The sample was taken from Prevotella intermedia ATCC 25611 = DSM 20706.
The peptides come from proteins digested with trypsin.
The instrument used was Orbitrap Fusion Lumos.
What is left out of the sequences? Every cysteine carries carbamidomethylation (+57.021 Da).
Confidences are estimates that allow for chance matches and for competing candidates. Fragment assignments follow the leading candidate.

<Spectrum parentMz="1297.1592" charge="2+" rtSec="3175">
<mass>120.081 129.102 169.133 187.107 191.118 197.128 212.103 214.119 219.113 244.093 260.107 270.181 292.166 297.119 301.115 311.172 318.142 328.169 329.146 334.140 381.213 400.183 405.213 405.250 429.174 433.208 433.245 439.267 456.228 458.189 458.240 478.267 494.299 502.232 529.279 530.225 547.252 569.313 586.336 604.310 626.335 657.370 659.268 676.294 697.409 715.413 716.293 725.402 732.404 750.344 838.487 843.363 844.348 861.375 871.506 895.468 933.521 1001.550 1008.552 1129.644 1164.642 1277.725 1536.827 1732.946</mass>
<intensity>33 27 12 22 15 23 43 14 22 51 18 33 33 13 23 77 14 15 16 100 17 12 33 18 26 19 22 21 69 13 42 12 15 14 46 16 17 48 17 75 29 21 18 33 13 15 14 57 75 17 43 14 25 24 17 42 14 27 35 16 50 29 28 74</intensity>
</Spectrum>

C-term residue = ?
It is glycine (G).

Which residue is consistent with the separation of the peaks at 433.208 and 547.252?
The spacing of 114.044 matches asparagine (N), whose residue mass is 114.043.

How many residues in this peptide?
24 residues.

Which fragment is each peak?
ion	m/z
y6	604.310
y7	732.404
y8	895.468
y9	1008.552
y11	1164.642
y12	1277.725
y14	1536.827
y16	1732.946
b2	219.113
b3	334.140
b4	433.208
b5	547.252
b6	676.294
b8	861.375
b5-NH3	530.225
b6-NH3	659.268
b7-NH3	716.293
b8-H2O	843.363
b8-NH3	844.348
a2	191.118
a4	405.213
PV-CO internal	169.133
PV internal	197.128
PN internal	212.103
VN internal	214.119
NE internal	244.093
MQ internal	260.107
IGV internal	270.181
YK internal	292.166
NEG internal	301.115
PNV internal	311.172
PVM internal	328.169
DVN internal	329.146
ADVN internal	400.183
LYK internal	405.250
NEGQ internal	429.174
GVLY internal	433.245
KPNV internal	439.267
QPVM internal	456.228
DVNE internal	458.189
PNVF internal	458.240
PNVFA internal	529.279
PVMQI internal	569.313
PVMQIG internal	626.335
imm F	120.081

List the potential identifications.
1. FADVNEGQPVMQIGVLYKPNVFAG [0.99]